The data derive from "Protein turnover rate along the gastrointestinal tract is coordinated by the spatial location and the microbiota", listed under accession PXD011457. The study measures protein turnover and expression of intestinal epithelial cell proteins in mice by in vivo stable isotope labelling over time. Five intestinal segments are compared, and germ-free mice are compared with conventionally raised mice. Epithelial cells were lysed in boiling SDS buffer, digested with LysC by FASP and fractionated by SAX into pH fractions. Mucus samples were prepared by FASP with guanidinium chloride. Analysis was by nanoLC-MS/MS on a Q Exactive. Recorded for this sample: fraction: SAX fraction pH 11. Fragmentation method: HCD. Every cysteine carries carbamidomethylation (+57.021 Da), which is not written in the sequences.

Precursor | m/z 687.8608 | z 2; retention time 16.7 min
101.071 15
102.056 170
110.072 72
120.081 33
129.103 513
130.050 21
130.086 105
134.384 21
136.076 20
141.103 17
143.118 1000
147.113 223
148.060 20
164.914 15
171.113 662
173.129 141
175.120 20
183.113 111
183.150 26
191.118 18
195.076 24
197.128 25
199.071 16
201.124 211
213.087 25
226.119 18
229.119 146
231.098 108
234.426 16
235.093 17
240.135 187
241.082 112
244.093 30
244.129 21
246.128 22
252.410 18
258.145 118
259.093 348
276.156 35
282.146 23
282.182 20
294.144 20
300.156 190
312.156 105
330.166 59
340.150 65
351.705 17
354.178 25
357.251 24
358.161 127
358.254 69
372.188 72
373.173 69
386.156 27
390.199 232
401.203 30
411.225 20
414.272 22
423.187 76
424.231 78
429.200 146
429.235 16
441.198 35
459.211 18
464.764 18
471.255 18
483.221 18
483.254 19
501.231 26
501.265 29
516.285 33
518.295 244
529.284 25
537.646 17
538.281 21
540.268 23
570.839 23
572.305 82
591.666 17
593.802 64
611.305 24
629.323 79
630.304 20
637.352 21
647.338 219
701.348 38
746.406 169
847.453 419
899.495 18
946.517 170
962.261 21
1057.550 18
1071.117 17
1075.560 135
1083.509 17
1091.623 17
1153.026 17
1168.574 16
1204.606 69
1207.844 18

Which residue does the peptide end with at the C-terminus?
K, that is, lysine.

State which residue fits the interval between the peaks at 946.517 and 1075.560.
The gap equals 129.043 and corresponds to glutamate (E), which has a residue mass of 129.043.

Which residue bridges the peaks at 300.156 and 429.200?
The separation is 129.044, consistent with glutamate (E) at residue mass 129.043.

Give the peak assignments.
immonium E 102.056, y1-H2O 129.103, y1-NH3 130.086, a2 143.118, y1 147.113, b2 171.113, int. VT-CO 173.129, int. VT-H2O 183.113, int. VT 201.124, int. VE 229.119, int. EE-CO 231.098, int. EE-H2O 241.082, int. NE 244.093, y2-H2O 258.145, int. EE 259.093, y2 276.156, b3-H2O 282.146, b3 300.156, int. EVT-H2O 312.156, int. EVT 330.166, int. VEE-H2O 340.150, int. VEE 358.161, y3-H2O 372.188, y3-NH3 373.173, y3 390.199, a4 401.203, y7++ 424.231, b4 429.200, int. EVTV 429.235, int. EEVT 459.211, y8-H2O++ 464.764, int. VEKN 471.255, int. EKNE 501.231, y4-NH3 501.265, y4 518.295, y9-H2O++ 529.284, y9++ 538.281, y10-H2O++ 593.802, b6-H2O 611.305, y5 647.338, y6 746.406, y7 847.453, y8 946.517, y9-H2O 1057.550, y9 1075.560, y10 1204.606

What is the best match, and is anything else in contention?
AVEEVTVEKNEK
Confidence: 99%

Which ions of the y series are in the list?
y1, y2, y3, y4, y5, y6, y7, y8, y9 and y10.

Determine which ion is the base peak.
The peak at m/z 143.118 is a2: the first 2 residues (AV), charge 1+, minus CO.